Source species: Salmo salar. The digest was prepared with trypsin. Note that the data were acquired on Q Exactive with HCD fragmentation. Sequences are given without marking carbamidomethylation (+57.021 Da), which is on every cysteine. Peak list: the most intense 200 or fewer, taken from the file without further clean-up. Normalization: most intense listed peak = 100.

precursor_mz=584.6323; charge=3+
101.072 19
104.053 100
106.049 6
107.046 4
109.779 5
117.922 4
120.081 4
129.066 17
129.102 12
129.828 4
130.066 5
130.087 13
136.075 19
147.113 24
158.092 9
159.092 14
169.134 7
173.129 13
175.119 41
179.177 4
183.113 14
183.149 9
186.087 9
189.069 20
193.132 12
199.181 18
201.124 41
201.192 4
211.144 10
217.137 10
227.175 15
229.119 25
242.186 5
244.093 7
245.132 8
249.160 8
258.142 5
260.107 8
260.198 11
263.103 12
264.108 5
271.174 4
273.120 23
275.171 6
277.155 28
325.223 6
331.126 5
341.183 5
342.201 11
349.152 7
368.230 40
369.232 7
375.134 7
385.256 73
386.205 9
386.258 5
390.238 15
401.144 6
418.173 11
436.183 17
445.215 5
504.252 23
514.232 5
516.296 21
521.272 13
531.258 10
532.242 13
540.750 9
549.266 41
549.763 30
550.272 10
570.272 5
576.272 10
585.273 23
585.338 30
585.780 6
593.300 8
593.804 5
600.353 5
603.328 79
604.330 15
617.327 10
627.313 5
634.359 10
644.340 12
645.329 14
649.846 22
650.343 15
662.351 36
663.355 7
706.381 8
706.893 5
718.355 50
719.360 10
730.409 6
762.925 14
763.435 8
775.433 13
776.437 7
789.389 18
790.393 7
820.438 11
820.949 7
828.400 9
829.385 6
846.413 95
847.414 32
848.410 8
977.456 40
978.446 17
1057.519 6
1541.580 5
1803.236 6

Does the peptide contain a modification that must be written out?
No modifications to list.

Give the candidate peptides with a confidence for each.
ISGQYLIMGADSMPIR
Match confidence: 0.99

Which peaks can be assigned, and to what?
immonium Q = 101.072, immonium M = 104.053, GA internal = 129.066, immonium Y = 136.075, y1-NH3 = 158.092, a2 = 173.129, y1 = 175.119, b2-H2O = 183.113, PI-CO internal = 183.149, GQ internal = 186.087, MG internal = 189.069, y3(2+) = 193.132, LI-CO internal = 199.181, b2 = 201.124, PI internal = 211.144, IM-CO internal = 217.137, LI internal = 227.175, GAD internal = 244.093, IM internal = 245.132, YL-CO internal = 249.160, b3 = 258.142, MGA internal = 260.107, y2-NH3 = 271.174, SGQ internal = 273.120, YL internal = 277.155, GADS internal = 331.126, GQY internal = 349.152, y3-NH3 = 368.230, y3-NH3 13C = 369.232, MGAD internal = 375.134, y3 = 385.256, b4 = 386.205, y3 13C = 386.258, YLI internal = 390.238, SGQY internal = 436.183, y4 = 516.296, a5 = 521.272, b5-H2O = 531.258, b5-NH3 = 532.242, b5 = 549.266, b5 13C = 550.272, y5 = 603.328, y5 13C = 604.330, a6 = 634.359, b6-H2O = 644.340, b6-NH3 = 645.329, b6 = 662.351, b6 13C = 663.355, y6 = 718.355, y6 13C = 719.360, b7 = 775.433, b7 13C = 776.437, y7 = 789.389, y7 13C = 790.393, y8-H2O = 828.400, y8-NH3 = 829.385, y8 = 846.413, y8 13C = 847.414, y8 13C2 = 848.410, y9 = 977.456

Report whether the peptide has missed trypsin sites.
Missed cleavages: none.

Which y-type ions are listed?
y1, y3, y4, y5, y6, y7, y8 and y9.

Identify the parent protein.
Complement C5 isoform X1 (c5, A0A1S3PRG9), residues 1628 to 1643.